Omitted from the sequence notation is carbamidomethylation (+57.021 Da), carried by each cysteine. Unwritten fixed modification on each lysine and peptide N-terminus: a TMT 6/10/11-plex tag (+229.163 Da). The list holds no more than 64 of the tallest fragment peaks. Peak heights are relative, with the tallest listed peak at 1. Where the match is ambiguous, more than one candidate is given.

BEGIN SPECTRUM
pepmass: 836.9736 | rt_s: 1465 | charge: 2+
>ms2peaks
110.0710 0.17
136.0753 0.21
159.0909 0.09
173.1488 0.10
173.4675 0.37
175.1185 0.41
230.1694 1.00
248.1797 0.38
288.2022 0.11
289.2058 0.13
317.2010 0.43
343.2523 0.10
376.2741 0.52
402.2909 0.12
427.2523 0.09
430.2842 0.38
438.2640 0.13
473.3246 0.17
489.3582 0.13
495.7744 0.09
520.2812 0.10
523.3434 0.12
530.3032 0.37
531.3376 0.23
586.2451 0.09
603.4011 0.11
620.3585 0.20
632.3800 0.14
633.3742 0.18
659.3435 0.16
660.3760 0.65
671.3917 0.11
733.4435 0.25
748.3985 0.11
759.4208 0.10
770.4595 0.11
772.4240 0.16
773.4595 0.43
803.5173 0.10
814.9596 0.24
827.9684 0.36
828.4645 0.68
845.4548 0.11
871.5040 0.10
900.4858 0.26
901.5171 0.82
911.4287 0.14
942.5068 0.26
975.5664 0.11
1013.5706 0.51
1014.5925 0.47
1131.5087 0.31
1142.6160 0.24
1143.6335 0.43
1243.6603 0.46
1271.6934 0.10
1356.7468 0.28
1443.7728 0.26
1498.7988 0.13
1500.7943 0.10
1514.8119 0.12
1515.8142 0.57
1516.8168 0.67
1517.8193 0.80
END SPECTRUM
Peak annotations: 175.12 y1 +R | 288.20 y2 +L | 530.30 y4 +QN | 659.34 y5 +E | 772.42 y6 +I | 900.49 y7 +Q | 1013.57 y8 +L | 1142.62 y9 +E | 1243.66 y10 +T | 1356.75 y11 +L | 317.20 b1 +S | 430.28 b2 +L | 531.34 b3 +T | 660.38 b4 +E | 773.46 b5 +L | 901.52 b6 +Q | 1014.59 b7 +I | 1143.63 b8 +E | 1271.69 b9 +Q | 289.21 a1 | 402.29 a2 | 632.38 a4 | 827.97 precursor-H2O 2+ | 828.46 precursor-NH3 2+ | 230.17 tag ion
Match: SLTELQIEQNLR
Posterior probability: 99%
Modifications: only the fixed ones
Molecular formula: C69[13C]4H126N19[15N]O24
Mass error: -1.9 ppm
Matched intensity: 54%
Cleavages seen: 11 of 11
Source protein: Ubiquitin carboxyl-terminal hydrolase (CTHT_0047410, G0S9W4)
Observed mass: 1671.933 Da
Order not shown by the fragments: none

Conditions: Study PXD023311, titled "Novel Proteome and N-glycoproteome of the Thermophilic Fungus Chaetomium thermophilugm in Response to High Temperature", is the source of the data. The sample was sourced from Thermochaetoides thermophila. Recorded for this sample: strain: CGMCC 3.17990; material: mycelium; medium: CCM medium; time: 3 days growth; temperature: 30, 50 and 55 °C mixed in one TMT set; fraction: 2. Proteins were cut into peptides with trypsin. Setup: Q Exactive Plus, HCD.